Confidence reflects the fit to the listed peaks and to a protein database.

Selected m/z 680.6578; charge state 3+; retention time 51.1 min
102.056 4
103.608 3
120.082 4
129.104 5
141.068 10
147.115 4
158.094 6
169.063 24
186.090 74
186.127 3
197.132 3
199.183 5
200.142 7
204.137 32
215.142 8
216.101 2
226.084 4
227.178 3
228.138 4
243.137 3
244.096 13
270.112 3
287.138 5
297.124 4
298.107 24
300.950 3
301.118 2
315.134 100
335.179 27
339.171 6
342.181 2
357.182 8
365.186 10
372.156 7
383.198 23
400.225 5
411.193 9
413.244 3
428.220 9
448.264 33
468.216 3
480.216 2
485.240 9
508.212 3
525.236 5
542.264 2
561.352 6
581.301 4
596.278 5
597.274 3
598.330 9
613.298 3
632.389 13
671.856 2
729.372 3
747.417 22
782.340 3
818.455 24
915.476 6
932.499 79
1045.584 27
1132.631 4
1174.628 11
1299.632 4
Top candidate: ILFAMDQDGNTFDHPYR (60%)
Marked peaks: immonium F (120.082), y1-17 (158.094), a2 (199.183), b2 (227.178), y7(2+) (468.216), y8(2+) (525.236)

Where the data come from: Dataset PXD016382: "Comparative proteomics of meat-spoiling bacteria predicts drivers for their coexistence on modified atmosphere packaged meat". Experimental condition: material: bacterial cells; medium: meat simulation medium; time: exponential growth phase. Proteolytic enzyme: trypsin. Peptides were fragmented with HCD and the spectra were recorded on Q Exactive HF-X.